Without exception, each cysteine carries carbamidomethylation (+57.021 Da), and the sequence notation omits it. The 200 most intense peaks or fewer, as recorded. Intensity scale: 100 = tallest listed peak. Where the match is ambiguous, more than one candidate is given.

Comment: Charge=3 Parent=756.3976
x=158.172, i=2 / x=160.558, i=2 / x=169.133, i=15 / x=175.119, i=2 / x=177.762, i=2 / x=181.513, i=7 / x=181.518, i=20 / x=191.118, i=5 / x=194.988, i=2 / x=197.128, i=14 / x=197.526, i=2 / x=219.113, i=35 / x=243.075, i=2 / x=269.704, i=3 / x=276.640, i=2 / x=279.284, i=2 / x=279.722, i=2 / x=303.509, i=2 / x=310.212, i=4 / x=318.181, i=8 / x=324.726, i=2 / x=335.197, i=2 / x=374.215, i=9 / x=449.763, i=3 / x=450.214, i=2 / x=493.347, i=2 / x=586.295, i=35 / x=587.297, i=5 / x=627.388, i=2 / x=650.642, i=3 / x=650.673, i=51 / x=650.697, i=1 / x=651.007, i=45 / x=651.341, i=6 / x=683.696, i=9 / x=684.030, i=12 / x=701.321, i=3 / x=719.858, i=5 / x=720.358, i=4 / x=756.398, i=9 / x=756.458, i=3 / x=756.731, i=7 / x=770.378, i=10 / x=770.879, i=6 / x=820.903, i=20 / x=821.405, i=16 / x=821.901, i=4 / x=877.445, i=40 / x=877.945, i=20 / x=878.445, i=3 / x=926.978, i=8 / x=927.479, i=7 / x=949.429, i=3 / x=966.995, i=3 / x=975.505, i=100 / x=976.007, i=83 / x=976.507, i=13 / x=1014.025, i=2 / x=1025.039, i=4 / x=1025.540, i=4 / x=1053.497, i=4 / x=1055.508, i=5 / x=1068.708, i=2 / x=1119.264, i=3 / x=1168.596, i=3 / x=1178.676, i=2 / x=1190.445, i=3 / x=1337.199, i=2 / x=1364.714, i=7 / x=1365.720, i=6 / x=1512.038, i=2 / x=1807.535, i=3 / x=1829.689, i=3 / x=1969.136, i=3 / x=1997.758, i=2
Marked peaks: [(169.133, "int VP-28"), (175.119, "y1"), (191.118, "a2"), (197.128, "int VP"), (219.113, "b2"), (310.212, "int PVI"), (318.181, "b3"), (374.215, "y3"), (450.214, "y8^2+"), (586.295, "y5"), (587.297, "y5 M+1"), (627.388, "b6"), (650.673, "y18^3+"), (651.007, "y18^3+ M+1"), (651.341, "y18^3+ M+2"), (683.696, "y19^3+"), (684.030, "y19^3+ M+1"), (701.321, "y6"), (719.858, "y13^2+"), (720.358, "y13^2+ M+1"), (756.398, "parent^3+"), (756.731, "parent^3+ M+1"), (770.378, "y14^2+"), (770.879, "y14^2+ M+1"), (820.903, "y15^2+"), (821.405, "y15^2+ M+1"), (821.901, "y15^2+ M+2"), (877.445, "y16^2+"), (877.945, "y16^2+ M+1"), (878.445, "y16^2+ M+2"), (926.978, "y17^2+"), (927.479, "y17^2+ M+1"), (966.995, "y18-17^2+"), (975.505, "y18^2+"), (976.007, "y18^2+ M+1"), (976.507, "y18^2+ M+2"), (1025.039, "y19^2+"), (1025.540, "y19^2+ M+1"), (1053.497, "y10")]
Possible identities:
- FAVPVITTTRQPGPTDPDQAR	secure
Molecular formula: C99H159N29O32 | Theoretical neutral mass: 2266.1706 Da | Precursor mass error: +0.2 ppm | Intensity explained: 84% | Bonds covered: 13 of 20 | Neutral mass: 2266.171 Da | Order not shown by the fragments: F1-A2, T9-Q11, P12-G13, P14-T15, P17-D18, Q19-A20

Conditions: Source species: Chlamydomonas reinhardtii. Experimental condition: strain: CC-4422 (dhc1b-3, mt+); genotype: dhc1b-3 temperature-sensitive dynein-2 heavy chain mutant; material: cilia; treatment: 34 °C for 10 hours, in situ DSSO cross-linking; medium: Tris-acetate-phosphate (TAP); extract: DSSO cross-linked peptides, size exclusion chromatography fraction; fraction: SEC C4. Enzyme: trypsin. MS/MS acquired on Orbitrap Eclipse.